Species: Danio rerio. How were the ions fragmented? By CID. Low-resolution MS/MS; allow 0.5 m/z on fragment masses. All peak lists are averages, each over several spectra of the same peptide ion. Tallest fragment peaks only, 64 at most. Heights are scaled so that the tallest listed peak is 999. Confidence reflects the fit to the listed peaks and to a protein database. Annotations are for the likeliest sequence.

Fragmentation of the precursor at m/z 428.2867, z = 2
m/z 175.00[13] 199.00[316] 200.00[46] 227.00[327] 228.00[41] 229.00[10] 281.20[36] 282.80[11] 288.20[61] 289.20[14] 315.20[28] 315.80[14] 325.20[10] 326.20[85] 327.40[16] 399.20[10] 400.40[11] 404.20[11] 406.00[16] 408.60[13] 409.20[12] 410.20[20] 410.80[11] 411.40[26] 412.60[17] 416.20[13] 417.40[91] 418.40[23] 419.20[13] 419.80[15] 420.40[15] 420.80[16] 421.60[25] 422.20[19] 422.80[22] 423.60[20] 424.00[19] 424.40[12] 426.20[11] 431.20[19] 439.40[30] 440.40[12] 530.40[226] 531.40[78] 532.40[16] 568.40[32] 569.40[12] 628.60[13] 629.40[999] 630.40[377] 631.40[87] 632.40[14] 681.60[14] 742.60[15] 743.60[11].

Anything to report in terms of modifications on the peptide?
None.

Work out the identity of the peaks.
ion	m/z
y2	288.20
y3	417.40
y4	530.40
y5	629.40
y5^2+	315.20
b2	227.00
b3	326.20
b4	439.40
b5	568.40
a2	199.00
a4	411.40
y3 M+1	418.40
b4 M+1	440.40
y4 M+1	531.40
b5 M+1	569.40
y5 M+1	630.40

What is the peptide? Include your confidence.
* IIVLEIR - 0.99

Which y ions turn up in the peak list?
y2, y3, y4 and y5.